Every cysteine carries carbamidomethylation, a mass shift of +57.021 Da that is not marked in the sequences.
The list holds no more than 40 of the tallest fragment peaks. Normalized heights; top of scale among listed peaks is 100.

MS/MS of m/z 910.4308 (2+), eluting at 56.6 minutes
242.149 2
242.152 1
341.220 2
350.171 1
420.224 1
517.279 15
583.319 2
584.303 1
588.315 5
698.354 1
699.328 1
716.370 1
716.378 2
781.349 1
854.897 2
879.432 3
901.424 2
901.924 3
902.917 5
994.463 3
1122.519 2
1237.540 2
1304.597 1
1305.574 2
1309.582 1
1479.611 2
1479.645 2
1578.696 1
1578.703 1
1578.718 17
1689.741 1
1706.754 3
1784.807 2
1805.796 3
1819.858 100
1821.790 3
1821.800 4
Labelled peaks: y3 at 420.224, y4 at 517.279, y5 at 588.315, y6 at 716.370, y7 at 879.432, y8 at 994.463, y9 at 1122.519, y10 at 1237.540, y13 at 1479.645, y14 at 1578.718, y15 at 1706.754, b2 at 242.149, b3 at 341.220, b6 at 583.319, b7 at 698.354, y14-NH3++ at 781.349, y15-NH3 at 1689.741, parent-H2O++ at 901.424, parent-NH3++ at 901.924, parent at 1819.858
Leading candidate: IQVGNADQDYQAPSWK
Confidence in the match: very high
Elemental formula: C80H118N22O27
Explained intensity: 83%
Protein: Tail fiber protein (A0A6M4B7C7)
Residues the ladder does not order: G4-A6, S14-K16

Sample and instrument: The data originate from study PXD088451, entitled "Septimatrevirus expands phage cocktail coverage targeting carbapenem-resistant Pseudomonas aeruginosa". Digestion: trypsin. Acquisition was done on timsTOF HT.